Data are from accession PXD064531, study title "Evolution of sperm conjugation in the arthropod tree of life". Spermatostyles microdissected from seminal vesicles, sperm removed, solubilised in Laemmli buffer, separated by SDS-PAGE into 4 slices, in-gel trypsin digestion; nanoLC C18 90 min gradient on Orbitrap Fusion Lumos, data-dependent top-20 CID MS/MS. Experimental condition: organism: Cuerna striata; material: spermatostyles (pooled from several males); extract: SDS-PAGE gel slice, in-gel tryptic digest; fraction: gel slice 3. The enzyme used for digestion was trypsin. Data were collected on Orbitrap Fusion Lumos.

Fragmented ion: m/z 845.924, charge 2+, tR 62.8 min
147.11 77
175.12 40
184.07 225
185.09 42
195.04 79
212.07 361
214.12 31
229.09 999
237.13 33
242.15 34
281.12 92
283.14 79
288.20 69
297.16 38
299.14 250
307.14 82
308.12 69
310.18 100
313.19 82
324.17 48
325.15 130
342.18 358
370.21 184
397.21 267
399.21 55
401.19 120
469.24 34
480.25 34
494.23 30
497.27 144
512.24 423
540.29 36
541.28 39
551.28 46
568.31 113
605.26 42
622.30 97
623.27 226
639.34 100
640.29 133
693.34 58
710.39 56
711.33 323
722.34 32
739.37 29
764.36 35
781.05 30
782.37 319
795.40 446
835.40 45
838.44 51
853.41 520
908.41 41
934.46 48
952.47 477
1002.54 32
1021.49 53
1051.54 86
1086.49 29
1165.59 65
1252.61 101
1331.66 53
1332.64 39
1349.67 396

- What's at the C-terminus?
  K, that is, lysine.

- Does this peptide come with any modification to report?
  Yes. The peptide carries the following: deamidation on N13.

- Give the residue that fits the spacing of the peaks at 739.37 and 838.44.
  Observed difference: 99.07. Matching residue: valine (V). Residue mass: 99.07.

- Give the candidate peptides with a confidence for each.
  NNLPSNVVAAAQN[+0.9840]SYK (confident)

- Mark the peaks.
  y1 147.11 | PS internal 185.09 | b2-NH3 212.07 | NV internal 214.12 | b2 229.09 | VAA internal 242.15 | PSN-H2O internal 281.12 | PSN internal 299.14 | y2 310.18 | NVV internal 313.19 | b3-H2O 324.17 | b3-NH3 325.15 | b3 342.18 | y3 397.21 | y4-H2O 494.23 | PSNVV internal 497.27 | y4 512.24 | PSNVVA internal 568.31 | b6-H2O 622.30 | y6 711.33 | b7-NH3 722.34 | b7 739.37 | y7-H2O 764.36 | y7 782.37 | y8-H2O 835.40 | b8 838.44 | y8 853.41 | y9-H2O 934.46 | y9 952.47 | y11 1165.59 | y12 1252.61 | y13-H2O 1331.66 | y13-NH3 1332.64 | y13 1349.67

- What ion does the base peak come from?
  The identity of the m/z 229.09 peak is b2: the first 2 residues (NN), charge 1+.

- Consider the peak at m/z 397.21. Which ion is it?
  The ion observed at m/z 397.21 is y3. It represents the last 3 residues (SYK), charge 1+.

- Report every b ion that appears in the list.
  b2, b3, b7 and b8.

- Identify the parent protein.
  Triosephosphate isomerase (g.35302, A0A1B6FCS1, Cuerna arida), residues 52 to 67.